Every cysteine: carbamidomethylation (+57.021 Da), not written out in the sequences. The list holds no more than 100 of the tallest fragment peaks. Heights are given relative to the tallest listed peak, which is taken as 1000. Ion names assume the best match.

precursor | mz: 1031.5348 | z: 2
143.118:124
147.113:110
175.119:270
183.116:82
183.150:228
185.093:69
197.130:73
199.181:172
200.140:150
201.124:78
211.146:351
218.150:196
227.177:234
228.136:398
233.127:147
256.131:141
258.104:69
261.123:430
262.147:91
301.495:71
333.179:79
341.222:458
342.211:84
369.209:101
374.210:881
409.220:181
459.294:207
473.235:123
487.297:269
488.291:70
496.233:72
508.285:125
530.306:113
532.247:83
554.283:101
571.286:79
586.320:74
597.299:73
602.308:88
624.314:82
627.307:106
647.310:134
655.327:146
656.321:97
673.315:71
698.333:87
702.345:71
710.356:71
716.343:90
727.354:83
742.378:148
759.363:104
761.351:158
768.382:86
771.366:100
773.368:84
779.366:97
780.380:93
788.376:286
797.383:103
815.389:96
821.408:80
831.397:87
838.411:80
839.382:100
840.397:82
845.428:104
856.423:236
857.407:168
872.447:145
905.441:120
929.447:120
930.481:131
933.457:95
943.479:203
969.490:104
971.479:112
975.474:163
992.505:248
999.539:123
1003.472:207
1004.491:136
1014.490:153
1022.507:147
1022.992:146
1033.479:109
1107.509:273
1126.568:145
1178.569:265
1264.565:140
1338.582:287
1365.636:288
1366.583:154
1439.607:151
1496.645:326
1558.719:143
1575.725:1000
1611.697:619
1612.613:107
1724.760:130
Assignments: none made
Peptide matches: none found

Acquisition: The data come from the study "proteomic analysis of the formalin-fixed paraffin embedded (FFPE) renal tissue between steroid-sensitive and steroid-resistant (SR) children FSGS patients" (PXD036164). The sample comes from Homo sapiens. Sample details: material: kidney biopsy, formalin-fixed paraffin-embedded; clinical group: focal segmental glomerulosclerosis (children). Protease for the digest: trypsin. Acquisition details: instrument Q Exactive HF, fragmentation HCD.